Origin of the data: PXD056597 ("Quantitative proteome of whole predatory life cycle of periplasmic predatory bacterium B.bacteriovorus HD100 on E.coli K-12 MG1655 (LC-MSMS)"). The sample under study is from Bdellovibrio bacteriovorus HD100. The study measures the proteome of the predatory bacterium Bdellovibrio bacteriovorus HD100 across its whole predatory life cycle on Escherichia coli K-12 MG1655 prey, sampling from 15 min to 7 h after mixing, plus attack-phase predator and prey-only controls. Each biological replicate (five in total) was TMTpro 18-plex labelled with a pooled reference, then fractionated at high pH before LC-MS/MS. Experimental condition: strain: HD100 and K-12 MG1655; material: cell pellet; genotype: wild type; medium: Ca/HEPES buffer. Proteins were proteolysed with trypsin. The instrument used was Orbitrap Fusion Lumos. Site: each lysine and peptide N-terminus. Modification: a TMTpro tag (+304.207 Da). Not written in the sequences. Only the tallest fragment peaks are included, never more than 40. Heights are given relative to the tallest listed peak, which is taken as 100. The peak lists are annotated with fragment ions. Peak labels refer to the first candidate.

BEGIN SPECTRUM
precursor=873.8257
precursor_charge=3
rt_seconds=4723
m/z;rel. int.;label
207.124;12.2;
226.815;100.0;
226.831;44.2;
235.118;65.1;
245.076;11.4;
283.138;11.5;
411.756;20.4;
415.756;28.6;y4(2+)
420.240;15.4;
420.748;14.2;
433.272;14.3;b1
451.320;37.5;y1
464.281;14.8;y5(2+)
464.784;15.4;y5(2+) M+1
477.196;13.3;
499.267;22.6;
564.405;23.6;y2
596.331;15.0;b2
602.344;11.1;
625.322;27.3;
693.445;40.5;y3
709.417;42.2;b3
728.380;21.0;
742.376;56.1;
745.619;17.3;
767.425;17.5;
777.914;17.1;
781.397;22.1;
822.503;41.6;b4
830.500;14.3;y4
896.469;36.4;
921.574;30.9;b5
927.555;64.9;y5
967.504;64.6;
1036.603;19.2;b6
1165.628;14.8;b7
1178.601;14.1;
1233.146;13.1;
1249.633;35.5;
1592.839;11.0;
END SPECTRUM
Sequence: QYLIVDEAQNLTPHEIK
P(correct): 99%
Modifications: only the fixed ones | Formula: C106[13C]14H193N25[15N]4O35 | Calculated monoisotopic mass: 2618.4565 Da | Protein match: PhoH-like ATPase (phoH, Q6MPT0) | Residues: 364-380 | Species: Bdellovibrio bacteriovorus | Measured neutral mass: 2618.455 Da